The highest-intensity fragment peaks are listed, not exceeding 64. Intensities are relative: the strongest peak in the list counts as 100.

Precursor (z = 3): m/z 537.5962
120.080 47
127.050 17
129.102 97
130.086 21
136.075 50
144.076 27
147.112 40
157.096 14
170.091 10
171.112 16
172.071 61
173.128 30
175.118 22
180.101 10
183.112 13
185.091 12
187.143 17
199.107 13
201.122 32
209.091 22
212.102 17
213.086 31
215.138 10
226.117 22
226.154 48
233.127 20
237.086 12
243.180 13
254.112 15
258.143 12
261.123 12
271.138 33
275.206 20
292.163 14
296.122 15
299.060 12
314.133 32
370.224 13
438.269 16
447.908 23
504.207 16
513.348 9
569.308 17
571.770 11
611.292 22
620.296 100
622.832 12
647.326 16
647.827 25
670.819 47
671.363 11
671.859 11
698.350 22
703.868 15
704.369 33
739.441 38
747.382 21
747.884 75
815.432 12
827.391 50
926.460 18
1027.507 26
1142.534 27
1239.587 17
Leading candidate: NGVTPDTVEEMYKK [0.75] or NGVTPDSIEEMYKK [0.25]
The evidence is split between these peptides.
Annotation (first sequence):
  129.102 y1-H2O
  130.086 y1-NH3
  136.075 imm. Y
  144.076 a2
  147.112 y1
  172.071 b2
  254.112 b3-NH3
  258.143 int(GVT)
  271.138 b3
  275.206 y2
  296.122 int(TPD-H2O)
  314.133 int(TPD)
  438.269 y3
  569.308 y4
  571.770 y9 2+
  611.292 y10-H2O 2+
  620.296 y10 2+
  670.819 y11 2+
  698.350 y5
  827.391 y6
  926.460 y7
  1027.507 y8
  1142.534 y9
  1239.587 y10

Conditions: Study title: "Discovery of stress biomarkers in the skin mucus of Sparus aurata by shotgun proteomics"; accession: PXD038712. The sample was taken from Sparus aurata. Experimental condition: material: skin mucus; treatment: hypoxia. Digested with trypsin. The instrument in this experiment was Q Exactive.